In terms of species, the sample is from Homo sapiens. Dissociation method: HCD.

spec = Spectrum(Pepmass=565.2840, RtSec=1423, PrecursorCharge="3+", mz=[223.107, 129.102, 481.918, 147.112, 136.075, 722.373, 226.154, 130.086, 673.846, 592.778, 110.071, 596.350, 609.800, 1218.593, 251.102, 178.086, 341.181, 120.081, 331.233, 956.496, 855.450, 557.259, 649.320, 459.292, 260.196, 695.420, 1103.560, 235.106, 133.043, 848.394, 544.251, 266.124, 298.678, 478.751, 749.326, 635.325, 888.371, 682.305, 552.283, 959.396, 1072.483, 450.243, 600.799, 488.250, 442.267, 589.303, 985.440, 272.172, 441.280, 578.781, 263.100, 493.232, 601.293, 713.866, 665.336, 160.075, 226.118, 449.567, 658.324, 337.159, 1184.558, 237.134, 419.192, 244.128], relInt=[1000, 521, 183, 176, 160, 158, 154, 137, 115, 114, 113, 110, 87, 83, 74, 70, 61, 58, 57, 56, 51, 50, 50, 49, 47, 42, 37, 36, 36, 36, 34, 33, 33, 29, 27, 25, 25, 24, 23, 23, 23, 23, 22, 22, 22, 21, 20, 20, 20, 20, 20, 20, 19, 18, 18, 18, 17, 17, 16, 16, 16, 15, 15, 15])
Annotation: 147.11 (y1 +K); 260.20 (y2 +L); 331.23 (y3 +A); 459.29 (y4 +Q); 596.35 (y5 +H); 298.68 (y5++); 695.42 (y6 +V); 855.45 (y7 +C[+57.0215]); 956.50 (y8 +T); 478.75 (y8++); 1103.56 (y9 +F); 552.28 (y9++); 1218.59 (y10 +D); 609.80 (y10++); 673.85 (y11++ +K); 449.57 (y11+++); 722.37 (y12++ +P); 481.92 (y12+++); 251.10 (b2 +SY); 682.31 (b11++); 129.10 (y1-H2O); 130.09 (y1-NH3); 441.28 (y4-H2O); 442.27 (y4-NH3); 600.80 (y10-H2O++); 601.29 (y10-NH3++); 665.34 (y11-NH3++); 713.87 (y12-NH3++); 223.11 (a2); 226.15 (internal PK); 235.11 (internal DF-CO); 237.13 (internal VH); 244.13 (internal KD); 263.10 (internal DF); 266.12 (internal HQ); 337.16 (internal HQA); 341.18 (internal PKD); 450.24 (internal HQAL); 488.25 (internal PKDF); 749.33 (internal PKDFTC[+57.0215]); 110.07 (immonium H); 120.08 (immonium F); 133.04 (immonium C(cam)); 136.08 (immonium Y)
Likeliest peptide: SYPKDFTC[+57.0215]VHQALK (confidence 99%)
Elemental formula: C76H116N20O22S | Precursor mass error: +0.5 ppm | Share of listed intensity explained: 86% | Protein match: Plasma protease C1 inhibitor (SERPING1, P05155) | Position in protein: 198-211 | Organism: Homo sapiens | Precursor neutral mass: 1692.830 Da